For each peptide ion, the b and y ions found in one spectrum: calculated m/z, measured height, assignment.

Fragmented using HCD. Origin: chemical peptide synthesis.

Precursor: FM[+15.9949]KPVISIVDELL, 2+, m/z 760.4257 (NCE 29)
mz 132.1019, ab 18, annotation y1
mz 245.1860, ab 69, annotation y2
mz 295.1111, ab 32, annotation b2
mz 374.2286, ab 4, annotation y3
mz 410.2253, ab 8, annotation b7 2+
mz 423.2061, ab 13, annotation b3
mz 466.7673, ab 34, annotation b8 2+
mz 489.2555, ab 4, annotation y4
mz 516.3015, ab 15, annotation b9 2+
mz 573.8150, ab 100, annotation b10 2+
mz 588.3239, ab 3, annotation y5
mz 619.3272, ab 14, annotation b5
mz 638.3363, ab 36, annotation b11 2+
mz 694.8784, ab 4, annotation b12 2+
mz 701.4080, ab 1, annotation y6
mz 732.4113, ab 34, annotation b6
mz 819.4433, ab 17, annotation b7
mz 932.5274, ab 24, annotation b8
mz 1000.5925, ab 2, annotation y9
mz 1031.5958, ab 18, annotation b9
mz 1146.6228, ab 15, annotation b10
mz 1225.7402, ab 4, annotation y11
mz 1275.6653, ab 39, annotation b11
mz 1388.7494, ab 3, annotation b12

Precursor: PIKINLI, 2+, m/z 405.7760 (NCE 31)
mz 132.1019, ab 82, annotation y1
mz 211.1441, ab 57, annotation b2
mz 245.1860, ab 24, annotation y2
mz 283.6867, ab 11, annotation b5 2+
mz 339.2391, ab 23, annotation b3
mz 340.2287, ab 18, annotation b6 2+
mz 452.3231, ab 22, annotation b4
mz 566.3661, ab 71, annotation b5
mz 600.4079, ab 100, annotation y5
mz 679.4501, ab 34, annotation b6
mz 713.4920, ab 38, annotation y6

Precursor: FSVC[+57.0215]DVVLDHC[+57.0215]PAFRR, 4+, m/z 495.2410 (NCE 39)
mz 175.1190, ab 42, annotation y1
mz 216.1310, ab 4, annotation y5 3+
mz 235.1077, ab 11, annotation b2
mz 391.1978, ab 3, annotation y9 3+
mz 403.7081, ab 7, annotation y6 2+
mz 472.2376, ab 100, annotation y7 2+
mz 478.2885, ab 2, annotation y3
mz 529.7510, ab 16, annotation y8 2+
mz 586.2931, ab 26, annotation y9 2+
mz 609.2337, ab 4, annotation b5
mz 635.8273, ab 25, annotation y10 2+
mz 646.3784, ab 19, annotation y5
mz 685.3615, ab 29, annotation y11 2+
mz 742.8750, ab 14, annotation y12 2+
mz 806.4090, ab 6, annotation y6
mz 822.8903, ab 16, annotation y13 2+
mz 943.4679, ab 3, annotation y7

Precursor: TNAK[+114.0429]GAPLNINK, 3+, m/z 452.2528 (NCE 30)
mz 147.1128, ab 11, annotation y1
mz 216.0979, ab 35, annotation b2
mz 261.1557, ab 41, annotation y2
mz 287.1350, ab 9, annotation b3
mz 329.1694, ab 4, annotation b6 2+
mz 349.7134, ab 86, annotation y6 2+
mz 374.2398, ab 17, annotation y3
mz 377.6957, ab 3, annotation b7 2+
mz 488.2827, ab 69, annotation y4
mz 529.2729, ab 4, annotation b4
mz 534.8116, ab 5, annotation y9 2+
mz 570.3302, ab 6, annotation y10 2+
mz 586.2944, ab 7, annotation b5
mz 601.3668, ab 47, annotation y5
mz 657.3315, ab 20, annotation b6
mz 698.4196, ab 100, annotation y6
mz 769.4567, ab 4, annotation y7
mz 826.4781, ab 23, annotation y8
mz 867.4683, ab 2, annotation b8

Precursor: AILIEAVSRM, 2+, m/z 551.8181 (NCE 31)
mz 150.0583, ab 4, annotation y1
mz 185.1284, ab 50, annotation b2
mz 298.2125, ab 54, annotation b3
mz 306.1594, ab 4, annotation y2
mz 393.1915, ab 14, annotation y3
mz 403.2155, ab 3, annotation y7 2+
mz 411.2966, ab 6, annotation b4
mz 459.7575, ab 2, annotation y8 2+
mz 492.2599, ab 16, annotation y4
mz 540.3392, ab 2, annotation b5
mz 563.2970, ab 39, annotation y5
mz 611.3763, ab 2, annotation b6
mz 692.3396, ab 100, annotation y6
mz 805.4236, ab 54, annotation y7
mz 918.5077, ab 45, annotation y8
mz 953.5778, ab 3, annotation b9

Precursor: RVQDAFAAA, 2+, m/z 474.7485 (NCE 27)
mz 161.0921, ab 37, annotation y2
mz 232.1292, ab 4, annotation y3
mz 285.6534, ab 6, annotation b5 2+
mz 359.1876, ab 14, annotation b6 2+
mz 384.2354, ab 1, annotation b3
mz 394.7061, ab 19, annotation b7 2+
mz 430.2247, ab 2, annotation b8 2+
mz 499.2623, ab 6, annotation b4
mz 570.2994, ab 34, annotation b5
mz 717.3679, ab 66, annotation b6
mz 788.4050, ab 100, annotation b7
mz 859.4421, ab 11, annotation b8

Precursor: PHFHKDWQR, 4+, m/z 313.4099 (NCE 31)
mz 118.0631, ab 3, annotation b2 2+
mz 175.1190, ab 100, annotation y1
mz 235.1190, ab 80, annotation b2
mz 245.1321, ab 3, annotation y3 2+
mz 254.7943, ab 1, annotation b6 3+
mz 260.1268, ab 6, annotation b4 2+
mz 290.4841, ab 7, annotation y6 3+
mz 303.1775, ab 87, annotation y2
mz 316.8207, ab 1, annotation b7 3+
mz 339.5069, ab 4, annotation y7 3+
mz 366.6930, ab 13, annotation y5 2+
mz 381.6877, ab 4, annotation b6 2+
mz 382.1874, ab 12, annotation b3
mz 385.1932, ab 26, annotation y8 3+
mz 435.2225, ab 39, annotation y6 2+
mz 489.2568, ab 91, annotation y3
mz 508.7567, ab 7, annotation y7 2+
mz 519.2463, ab 3, annotation b4
mz 604.2838, ab 80, annotation y4
mz 732.3787, ab 32, annotation y5

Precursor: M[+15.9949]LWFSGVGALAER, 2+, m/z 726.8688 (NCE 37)
mz 175.1190, ab 32, annotation y1
mz 261.1267, ab 47, annotation b2
mz 304.1616, ab 6, annotation y2
mz 375.1987, ab 8, annotation y3
mz 447.2061, ab 56, annotation b3
mz 488.2827, ab 9, annotation y4
mz 559.3198, ab 7, annotation y5
mz 594.2745, ab 3, annotation b4
mz 616.3413, ab 40, annotation y6
mz 715.4097, ab 11, annotation y7
mz 772.4312, ab 43, annotation y8
mz 859.4632, ab 95, annotation y9
mz 1006.5316, ab 100, annotation y10
mz 1192.6110, ab 55, annotation y11
mz 1305.6949, ab 4, annotation y12

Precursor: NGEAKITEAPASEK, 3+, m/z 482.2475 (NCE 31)
mz 147.1128, ab 6, annotation y1
mz 250.6268, ab 2, annotation b5 2+
mz 266.1423, ab 49, annotation y5 2+
mz 276.1554, ab 4, annotation y2
mz 301.6609, ab 4, annotation y6 2+
mz 357.6927, ab 2, annotation b7 2+
mz 363.1874, ab 17, annotation y3
mz 416.7060, ab 1, annotation y8 2+
mz 422.2140, ab 1, annotation b8 2+
mz 434.2245, ab 17, annotation y4
mz 500.2463, ab 12, annotation b5
mz 531.2773, ab 100, annotation y5
mz 537.2955, ab 3, annotation y10 2+
mz 602.3144, ab 34, annotation y6
mz 613.3304, ab 10, annotation b6
mz 714.3781, ab 5, annotation b7
mz 731.3570, ab 21, annotation y7
mz 832.4047, ab 19, annotation y8
mz 843.4207, ab 7, annotation b8
mz 914.4578, ab 2, annotation b9
mz 945.4888, ab 7, annotation y9

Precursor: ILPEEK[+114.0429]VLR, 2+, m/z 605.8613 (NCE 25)
mz 227.1754, ab 7, annotation b2
mz 492.7773, ab 100, annotation y7 2+
mz 549.3193, ab 4, annotation y8 2+
mz 758.4519, ab 1, annotation y5
mz 887.4945, ab 1, annotation y6
mz 984.5472, ab 23, annotation y7